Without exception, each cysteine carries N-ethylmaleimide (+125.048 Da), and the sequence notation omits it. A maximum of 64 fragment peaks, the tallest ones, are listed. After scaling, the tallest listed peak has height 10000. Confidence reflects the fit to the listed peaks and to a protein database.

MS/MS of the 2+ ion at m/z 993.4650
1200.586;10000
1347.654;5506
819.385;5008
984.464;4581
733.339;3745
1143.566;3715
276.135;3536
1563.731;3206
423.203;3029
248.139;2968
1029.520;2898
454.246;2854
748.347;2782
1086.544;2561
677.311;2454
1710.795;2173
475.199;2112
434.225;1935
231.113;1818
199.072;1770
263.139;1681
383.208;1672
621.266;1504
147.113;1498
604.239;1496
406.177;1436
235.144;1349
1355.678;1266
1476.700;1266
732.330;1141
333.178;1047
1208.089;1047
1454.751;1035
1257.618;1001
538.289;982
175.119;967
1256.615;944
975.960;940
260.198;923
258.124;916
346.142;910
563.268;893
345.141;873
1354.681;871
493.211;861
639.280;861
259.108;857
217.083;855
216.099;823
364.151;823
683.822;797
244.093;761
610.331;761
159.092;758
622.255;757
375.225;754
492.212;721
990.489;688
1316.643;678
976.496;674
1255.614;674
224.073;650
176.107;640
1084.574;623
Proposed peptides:
1) QFFSEFGGGPIAANETGEK (99%)
Molecular formula: C89H128N22O30
Share of listed intensity explained: 65%
Bonds covered: 15 of 18
Fragment assignments: 1200.59 (y13), 1347.65 (y14), 819.39 (y8), 984.46 (prec-H2O++), 1143.57 (y12), 276.14 (b2), 1563.73 (y16), 423.20 (b3), 248.14 (a2), 1029.52 (y10), 748.35 (y7), 1086.54 (y11), 677.31 (y6), 434.23 (y4), 199.07 (internal SE-H2O), 621.27 (b5-H2O), 147.11 (y1), 406.18 (b3-NH3), 1476.70 (y15), 333.18 (y3), 258.12 (b2-H2O), 346.14 (internal FSE-H2O), 563.27 (y5), 345.14 (internal NET), 493.21 (b4-NH3), 639.28 (b5), 259.11 (b2-NH3), 217.08 (internal SE), 216.10 (internal NE-CO), 364.15 (internal FSE), 244.09 (internal NE), 622.26 (b5-NH3)

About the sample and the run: The sample was prepared from Drosophila melanogaster. For digestion, trypsin was used. Instrument used: Q Exactive Plus. Fragmentation used: HCD.